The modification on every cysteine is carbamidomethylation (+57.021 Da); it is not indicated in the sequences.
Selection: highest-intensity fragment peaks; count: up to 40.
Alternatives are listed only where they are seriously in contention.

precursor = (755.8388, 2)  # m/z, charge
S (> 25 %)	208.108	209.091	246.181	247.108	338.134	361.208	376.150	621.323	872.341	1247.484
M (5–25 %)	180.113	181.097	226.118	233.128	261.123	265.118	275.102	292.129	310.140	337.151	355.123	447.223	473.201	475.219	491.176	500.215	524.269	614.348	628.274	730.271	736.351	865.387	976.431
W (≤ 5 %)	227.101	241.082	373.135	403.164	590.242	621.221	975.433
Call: QPEYQEDPYDVK
Probability: 99%
Modified residues: none | Formula: C67H95N15O25 | Monoisotopic mass: 1509.6624 Da | Error: +0.5 ppm | Intensity explained: 82% | Neutral mass: 1509.663 Da
Fragment ions:
208.108: b2-H2O
209.091: b2-NH3
226.118: b2
227.101: internal PE
233.128: internal PY-CO
246.181: y2
261.123: internal PY
292.129: internal YQ
337.151: b3-H2O
338.134: b3-NH3
355.123: internal QED-H2O
361.208: y3
373.135: internal QED
376.150: internal DPY
475.219: internal PYDV
491.176: internal DPYD
500.215: b4-H2O
524.269: y4
621.323: y5
628.274: b5-H2O
736.351: y6
865.387: y7
872.341: b7-H2O
975.433: y8-H2O
976.431: y8-NH3
1247.484: b10-H2O

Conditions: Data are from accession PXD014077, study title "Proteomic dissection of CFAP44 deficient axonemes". Sample organism: Leishmania mexicana MHOM/GT/2001/U1103. Experimental condition: strain: MHOM/GT/2001/U1103 Cas9 T7; material: flagellar skeletons (axonemes) of promastigotes; genotype: parental (Cas9 T7); extract: detergent- and salt-insoluble flagellar skeleton fraction. Proteolytic enzyme: trypsin. Mass spectrometer: Q Exactive. Fragmentation method: HCD.